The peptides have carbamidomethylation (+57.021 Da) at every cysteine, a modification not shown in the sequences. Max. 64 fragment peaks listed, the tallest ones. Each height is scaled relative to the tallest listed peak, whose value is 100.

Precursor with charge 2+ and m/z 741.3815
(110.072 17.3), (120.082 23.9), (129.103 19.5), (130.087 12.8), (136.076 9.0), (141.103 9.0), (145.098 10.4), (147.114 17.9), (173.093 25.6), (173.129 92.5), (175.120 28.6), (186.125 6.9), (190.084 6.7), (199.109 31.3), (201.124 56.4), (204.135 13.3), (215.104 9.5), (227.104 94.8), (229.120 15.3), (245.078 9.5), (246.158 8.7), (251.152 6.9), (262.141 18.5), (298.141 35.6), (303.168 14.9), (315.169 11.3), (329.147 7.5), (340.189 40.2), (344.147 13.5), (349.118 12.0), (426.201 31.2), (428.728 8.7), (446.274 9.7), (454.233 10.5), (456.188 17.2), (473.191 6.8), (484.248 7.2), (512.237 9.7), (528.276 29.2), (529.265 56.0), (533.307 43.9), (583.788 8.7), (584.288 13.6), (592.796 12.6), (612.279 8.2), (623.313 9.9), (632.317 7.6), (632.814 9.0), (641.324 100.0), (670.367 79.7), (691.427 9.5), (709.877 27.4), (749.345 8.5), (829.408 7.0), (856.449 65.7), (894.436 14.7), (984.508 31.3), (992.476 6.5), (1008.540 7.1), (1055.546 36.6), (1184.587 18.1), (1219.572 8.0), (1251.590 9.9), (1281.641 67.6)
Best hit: SIPEAQWHSSLAR
Probability correct: 99%
Modifications: none | Molecular formula: C65H100N20O20 | Monoisotopic mass: 1480.7423 Da | Error: +4.2 ppm | Species: Homo sapiens
Ion assignments: 110.07 (imm(H)) | 173.13 (a2) | 175.12 (y1) | 199.11 (int PE-CO) | 201.12 (b2) | 227.10 (int PE) | 246.16 (y2) | 298.14 (int PEA) | 329.15 (int EAQ) | 340.19 (int IPE) | 426.20 (int PEAQ) | 428.73 (y7++) | 446.27 (y4) | 484.25 (y8-NH3++) | 528.28 (y9++) | 533.31 (y5) | 583.79 (y10-H2O++) | 584.29 (y10-NH3++) | 592.80 (y10++) | 612.28 (int PEAQW) | 632.32 (y11-H2O++) | 632.81 (y11-NH3++) | 641.32 (y11++) | 670.37 (y6) | 749.35 (int PEAQWH) | 856.45 (y7) | 984.51 (y8) | 1055.55 (y9) | 1184.59 (y10) | 1219.57 (b11-NH3) | 1281.64 (y11)
Likely interfering peptide: DLDELSRYPEDK [z=2] - 147.11 (y1) | 229.12 (b2) | 262.14 (y2) | 344.15 (b3) | 473.19 (b4) | 829.41 (b7) | 894.44 (y7) | 992.48 (b8) | 1251.59 (y10)

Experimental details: organism=Homo sapiens. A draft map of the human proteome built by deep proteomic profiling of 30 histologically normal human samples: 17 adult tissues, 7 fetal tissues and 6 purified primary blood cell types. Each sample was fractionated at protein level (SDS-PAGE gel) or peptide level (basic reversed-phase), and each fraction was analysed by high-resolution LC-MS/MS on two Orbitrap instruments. Recorded for this sample: clinical group: histologically normal; time: adult; material: liver; extract: basic reversed-phase peptide fractionation; method: basic reversed-phase fractionation, LTQ Orbitrap Velos; fraction: 07. These are HCD spectra.